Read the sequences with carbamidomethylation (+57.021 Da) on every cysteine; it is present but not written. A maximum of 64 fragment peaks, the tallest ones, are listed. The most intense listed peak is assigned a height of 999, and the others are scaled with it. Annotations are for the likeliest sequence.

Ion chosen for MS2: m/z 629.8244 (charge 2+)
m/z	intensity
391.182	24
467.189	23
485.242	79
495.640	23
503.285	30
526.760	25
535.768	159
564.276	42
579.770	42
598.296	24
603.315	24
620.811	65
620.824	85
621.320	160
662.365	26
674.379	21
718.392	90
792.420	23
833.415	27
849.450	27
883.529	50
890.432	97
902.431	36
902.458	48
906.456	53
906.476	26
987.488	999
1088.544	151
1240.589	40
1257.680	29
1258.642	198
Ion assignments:
503.29  y5
718.39  y8
833.42  y9
890.43  y10
987.49  y11
1088.54  y12
485.24  y11-H2O++
535.77  y12-H2O++
564.28  y13-H2O++
620.82  precursor-H2O++
621.32  precursor-NH3++
1258.64  precursor
Leading candidate: IGTPGDGGTGLSAR
Assignment confidence: 0.90
PTMs: none
Molecular formula: C51H87N17O20
Monoisotopic mass: 1257.6313 Da
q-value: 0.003
Observed mass: 1257.634 Da
Peptide ends: one end was not made by the enzyme
Residues the ladder does not order: I1-G2, G7-T9, G10-R14

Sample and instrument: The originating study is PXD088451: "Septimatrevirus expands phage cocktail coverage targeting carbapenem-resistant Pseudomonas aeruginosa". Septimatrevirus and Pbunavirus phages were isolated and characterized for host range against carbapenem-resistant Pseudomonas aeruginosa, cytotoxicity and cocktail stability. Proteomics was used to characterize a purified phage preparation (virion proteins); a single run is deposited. Peptides were generated by digestion with trypsin. The spectra were recorded on timsTOF HT.